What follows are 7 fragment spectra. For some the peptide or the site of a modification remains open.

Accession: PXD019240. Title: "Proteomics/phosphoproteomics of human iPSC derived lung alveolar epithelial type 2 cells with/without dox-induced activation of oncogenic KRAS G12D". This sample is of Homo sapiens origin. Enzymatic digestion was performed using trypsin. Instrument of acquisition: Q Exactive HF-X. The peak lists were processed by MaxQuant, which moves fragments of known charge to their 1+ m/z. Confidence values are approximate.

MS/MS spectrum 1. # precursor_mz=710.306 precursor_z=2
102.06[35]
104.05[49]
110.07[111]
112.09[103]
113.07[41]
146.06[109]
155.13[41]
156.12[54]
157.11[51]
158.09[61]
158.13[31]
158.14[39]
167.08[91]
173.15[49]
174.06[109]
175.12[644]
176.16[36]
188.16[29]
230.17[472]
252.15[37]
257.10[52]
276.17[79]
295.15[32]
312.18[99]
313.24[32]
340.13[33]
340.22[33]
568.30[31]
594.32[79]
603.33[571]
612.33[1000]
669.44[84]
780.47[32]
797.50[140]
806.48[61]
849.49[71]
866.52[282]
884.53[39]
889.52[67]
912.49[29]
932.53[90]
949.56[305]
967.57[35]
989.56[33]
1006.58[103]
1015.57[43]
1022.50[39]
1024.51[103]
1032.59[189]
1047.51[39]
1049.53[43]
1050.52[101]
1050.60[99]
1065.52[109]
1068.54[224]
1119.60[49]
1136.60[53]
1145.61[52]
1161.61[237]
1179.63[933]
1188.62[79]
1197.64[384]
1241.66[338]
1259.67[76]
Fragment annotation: 175.12 y1 | 312.18 y2 | 669.44 y3 | 797.50 y4 | 884.53 y5 | 174.06 b1 | 157.11 y1-H2O | 158.09 y1-NH3 | 295.15 y2-NH3 | 780.47 y4-NH3 | 866.52 y5-H2O | 967.57 y6-H3PO4 | 257.10 b2-H3PO4 | 146.06 a1 | 104.05 imm. M | 110.07 imm. H | 112.09 imm. R-NH3 | 230.17 whole tag
Sequence: [Acetyl]-MT[Phospho]T[Phospho]SQK[TMT6plex]HR (confidence 50%) or [Acetyl]-MT[Phospho]TS[Phospho]QK[TMT6plex]HR (confidence 50%)
The fragments leave the site open.

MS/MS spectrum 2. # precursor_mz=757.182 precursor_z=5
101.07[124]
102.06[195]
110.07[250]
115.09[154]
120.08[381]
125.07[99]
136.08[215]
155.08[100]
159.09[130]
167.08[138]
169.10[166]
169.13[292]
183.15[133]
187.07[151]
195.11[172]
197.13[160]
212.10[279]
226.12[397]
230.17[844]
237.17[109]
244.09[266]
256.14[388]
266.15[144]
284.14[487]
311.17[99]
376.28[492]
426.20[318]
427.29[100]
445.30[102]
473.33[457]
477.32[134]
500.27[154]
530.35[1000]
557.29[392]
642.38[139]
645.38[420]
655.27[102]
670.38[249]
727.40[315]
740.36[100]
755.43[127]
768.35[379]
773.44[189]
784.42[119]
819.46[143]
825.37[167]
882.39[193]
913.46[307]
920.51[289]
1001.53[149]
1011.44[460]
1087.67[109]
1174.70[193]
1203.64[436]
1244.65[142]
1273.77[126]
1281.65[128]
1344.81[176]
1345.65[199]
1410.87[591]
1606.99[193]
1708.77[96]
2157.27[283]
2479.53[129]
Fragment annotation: 376.28 y1 | 473.33 y2 | 237.17 y2²⁺ | 530.35 y3 | 645.38 y4 | 773.44 y5 | 920.51 y6 | 1203.64 y8 | 655.27 b4 | 768.35 b5 | 825.37 b6 | 882.39 b7 | 1011.44 b8 | 755.43 y5-H2O | 500.27 b3-H3PO4 | 557.29 b4-H3PO4 | 670.38 b5-H3PO4 | 727.40 b6-H3PO4 | 784.42 b7-H3PO4 | 913.46 b8-H3PO4 | 740.36 a5 | 155.08 int GP | 187.07 int GE | 212.10 int PN | 226.12 int PQ | 244.09 int QD | 256.14 int PW-CO | 284.14 int PW | 311.17 int PNV | 426.20 int PNVD | 427.29 int SK[TMT6plex]-H2O | 445.30 int SK[TMT6plex] | 101.07 imm. Q | 102.06 imm. E | 120.08 imm. F | 159.09 imm. W | 230.17 whole tag
Sequence: [TMT6plex]-SNS[Phospho]GLGGEVSGVMSK[TMT6plex]PNVDPQPWFQDGPK[TMT6plex] (confidence 80%) or [TMT6plex]-S[Phospho]NSGLGGEVSGVMSK[TMT6plex]PNVDPQPWFQDGPK[TMT6plex] (confidence 5%)
The fragments leave the site open.

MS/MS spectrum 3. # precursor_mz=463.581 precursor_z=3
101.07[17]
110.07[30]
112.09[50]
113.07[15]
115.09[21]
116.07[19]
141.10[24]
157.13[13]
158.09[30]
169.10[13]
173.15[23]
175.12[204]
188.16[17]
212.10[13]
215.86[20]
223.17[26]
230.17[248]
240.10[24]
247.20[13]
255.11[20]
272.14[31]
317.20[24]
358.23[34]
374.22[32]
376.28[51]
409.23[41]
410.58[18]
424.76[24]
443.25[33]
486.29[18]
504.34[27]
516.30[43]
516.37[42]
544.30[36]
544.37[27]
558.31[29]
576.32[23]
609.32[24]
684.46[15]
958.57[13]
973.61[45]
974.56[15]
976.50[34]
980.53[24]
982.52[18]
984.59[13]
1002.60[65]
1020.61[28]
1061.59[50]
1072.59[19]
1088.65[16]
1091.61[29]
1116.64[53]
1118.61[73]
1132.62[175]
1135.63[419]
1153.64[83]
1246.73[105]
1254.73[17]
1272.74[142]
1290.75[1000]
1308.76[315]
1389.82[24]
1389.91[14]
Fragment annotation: 175.12 y1 | 424.76 y5²⁺ | 317.20 b1 | 374.22 b2 | 158.09 y1-NH3 | 272.14 y2-NH3 | 974.56 y7-H3PO4 | 443.25 b3-H3PO4 | 544.30 b4-H3PO4 | 1002.60 b6-H3PO4 | 1116.64 b7-H3PO4 | 112.09 imm. R-NH3 | 230.17 whole tag
Sequence: [TMT6plex]-SGS[Phospho]TTK[TMT6plex]NR (confidence 85%)
Cleavages seen: 4 of 7

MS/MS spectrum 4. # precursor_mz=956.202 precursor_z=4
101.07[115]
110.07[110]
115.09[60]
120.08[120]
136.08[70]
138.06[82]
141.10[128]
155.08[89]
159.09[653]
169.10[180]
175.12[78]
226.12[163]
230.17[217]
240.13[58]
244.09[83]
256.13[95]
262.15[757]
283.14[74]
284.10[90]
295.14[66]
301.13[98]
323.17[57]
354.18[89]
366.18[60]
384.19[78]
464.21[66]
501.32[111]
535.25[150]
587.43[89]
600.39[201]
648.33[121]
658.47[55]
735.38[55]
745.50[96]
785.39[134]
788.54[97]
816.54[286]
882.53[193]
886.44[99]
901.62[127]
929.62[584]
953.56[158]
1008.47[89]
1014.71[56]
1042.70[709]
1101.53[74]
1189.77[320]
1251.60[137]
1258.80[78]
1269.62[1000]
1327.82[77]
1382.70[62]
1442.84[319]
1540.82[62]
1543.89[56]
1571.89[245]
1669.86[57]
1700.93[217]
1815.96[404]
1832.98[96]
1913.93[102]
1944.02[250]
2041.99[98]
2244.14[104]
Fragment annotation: 175.12 y1 | 262.15 y2 | 464.21 y4 | 535.25 y5 | 648.33 y6 | 785.39 y7 | 886.44 y8 | 1101.53 y10 | 1269.62 y12 | 1382.70 y13 | 587.43 b1 | 658.47 b2 | 745.50 b3 | 816.54 b4 | 929.62 b5 | 1042.70 b6 | 1189.77 b7 | 1251.60 y12-H2O | 1258.80 b8-H3PO4 | 1540.82 b10-H3PO4 | 1669.86 b11-H3PO4 | 1913.93 b13-H3PO4 | 2041.99 b14-H3PO4 | 788.54 a4 | 901.62 a5 | 1014.71 a6 | 141.10 int PA-CO | 169.10 int PA | 244.09 int DQ | 301.13 int WN | 384.19 int PASQ | 101.07 imm. Q | 110.07 imm. H | 120.08 imm. F | 159.09 imm. W | 230.17 whole tag
Sequence: [TMT6plex]-K[TMT6plex]ASALLFS[Phospho]S[Phospho]DEEDQWNIPASQTHLASDSR (confidence 99%)
Cleavages seen: 17 of 28

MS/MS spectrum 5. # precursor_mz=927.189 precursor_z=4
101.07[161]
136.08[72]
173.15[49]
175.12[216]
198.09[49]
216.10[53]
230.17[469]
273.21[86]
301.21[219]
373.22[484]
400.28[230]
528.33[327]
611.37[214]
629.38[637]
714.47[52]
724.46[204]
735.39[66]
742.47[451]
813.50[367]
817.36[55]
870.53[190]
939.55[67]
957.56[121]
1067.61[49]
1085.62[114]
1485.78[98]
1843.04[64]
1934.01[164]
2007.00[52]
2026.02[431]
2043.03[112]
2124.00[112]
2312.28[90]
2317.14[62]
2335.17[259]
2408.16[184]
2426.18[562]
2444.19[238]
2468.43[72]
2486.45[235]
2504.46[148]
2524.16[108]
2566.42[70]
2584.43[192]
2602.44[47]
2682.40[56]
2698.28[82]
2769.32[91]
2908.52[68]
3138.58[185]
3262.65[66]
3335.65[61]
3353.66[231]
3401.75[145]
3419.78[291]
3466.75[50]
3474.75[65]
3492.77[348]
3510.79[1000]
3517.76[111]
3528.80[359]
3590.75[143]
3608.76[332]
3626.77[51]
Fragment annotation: 175.12 y1 | 373.22 y3 | 301.21 b1 | 400.28 b2 | 528.33 b3 | 629.38 b4 | 742.47 b5 | 813.50 b6 | 870.53 b7 | 957.56 b8 | 1085.62 b9 | 1485.78 b13 | 1843.04 b14 | 817.36 y7-H3PO4 | 611.37 b4-H2O | 724.46 b5-H2O | 939.55 b8-H2O | 1067.61 b9-H2O | 2908.52 b24-H3PO4 | 273.21 a1 | 714.47 a5 | 198.09 int AGS-H2O | 216.10 int AGS | 101.07 imm. Q | 230.17 whole tag
Sequence: [TMT6plex]-AVQTLAGSQPTSDK[TMT6plex]PSQRPSES[Phospho]TNC[Carbamidomethyl]S[Phospho]PTR (confidence 55%) or [TMT6plex]-AVQTLAGSQPTSDK[TMT6plex]PSQRPS[Phospho]ESTNC[Carbamidomethyl]S[Phospho]PTR (confidence 25%) or [TMT6plex]-AVQTLAGSQPTSDK[TMT6plex]PS[Phospho]QRPSESTNC[Carbamidomethyl]S[Phospho]PTR (confidence 10%)
The fragments leave the site open.

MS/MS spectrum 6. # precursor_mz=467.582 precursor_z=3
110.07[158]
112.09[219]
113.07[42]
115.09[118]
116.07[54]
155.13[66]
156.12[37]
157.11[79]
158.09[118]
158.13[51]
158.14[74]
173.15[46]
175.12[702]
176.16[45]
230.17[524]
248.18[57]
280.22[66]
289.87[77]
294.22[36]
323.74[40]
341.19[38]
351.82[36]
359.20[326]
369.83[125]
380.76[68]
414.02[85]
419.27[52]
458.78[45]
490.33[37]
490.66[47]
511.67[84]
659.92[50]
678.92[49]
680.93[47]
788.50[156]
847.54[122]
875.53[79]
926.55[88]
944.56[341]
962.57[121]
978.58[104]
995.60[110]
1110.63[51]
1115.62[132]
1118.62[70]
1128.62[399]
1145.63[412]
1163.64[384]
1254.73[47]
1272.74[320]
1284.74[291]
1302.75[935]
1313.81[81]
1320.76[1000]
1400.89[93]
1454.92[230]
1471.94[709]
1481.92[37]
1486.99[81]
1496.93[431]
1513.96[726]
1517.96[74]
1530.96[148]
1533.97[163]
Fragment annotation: 175.12 y1 | 359.20 y3 | 294.22 b1²⁺ | 788.50 b3 | 875.53 b4 | 157.11 y1-H2O | 158.09 y1-NH3 | 341.19 y3-H2O | 944.56 b5-H3PO4 | 847.54 a4 | 112.09 imm. R-NH3 | 230.17 whole tag
Sequence: [TMT6plex]-K[TMT6plex]SNSS[Phospho]PSR (confidence 90%) or [TMT6plex]-K[TMT6plex]SNSSPS[Phospho]R (confidence 5%)
The fragments leave the site open.
Cleavages seen: 5 of 7

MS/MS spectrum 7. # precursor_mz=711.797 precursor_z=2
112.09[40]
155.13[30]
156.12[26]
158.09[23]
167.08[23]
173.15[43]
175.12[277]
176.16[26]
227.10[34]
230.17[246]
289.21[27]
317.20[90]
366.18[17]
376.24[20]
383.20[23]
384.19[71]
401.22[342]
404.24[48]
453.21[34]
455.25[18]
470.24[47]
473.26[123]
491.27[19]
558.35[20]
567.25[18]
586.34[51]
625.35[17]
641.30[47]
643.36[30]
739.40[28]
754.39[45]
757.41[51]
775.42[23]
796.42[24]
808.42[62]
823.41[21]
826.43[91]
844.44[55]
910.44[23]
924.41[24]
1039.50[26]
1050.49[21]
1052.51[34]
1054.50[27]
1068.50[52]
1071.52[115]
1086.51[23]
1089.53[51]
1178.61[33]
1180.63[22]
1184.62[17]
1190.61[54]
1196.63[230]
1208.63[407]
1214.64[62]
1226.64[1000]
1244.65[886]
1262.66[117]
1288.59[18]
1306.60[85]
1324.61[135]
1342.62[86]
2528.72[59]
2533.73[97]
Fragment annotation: 175.12 y1 | 401.22 y3 | 317.20 b1 | 404.24 b2 | 158.09 y1-NH3 | 383.20 y3-H2O | 384.19 y3-NH3 | 470.24 y4-H3PO4 | 641.30 y6-H3PO4 | 754.39 y7-H3PO4 | 473.26 b3-H3PO4 | 586.34 b4-H3PO4 | 643.36 b5-H3PO4 | 757.41 b6-H3PO4 | 924.41 b7-H3PO4 | 289.21 a1 | 376.24 a2 | 112.09 imm. R-NH3 | 230.17 whole tag
Sequence: [TMT6plex]-SSS[Phospho]LGNS[Phospho]PER (confidence 98%)
Cleavages seen: 4 of 9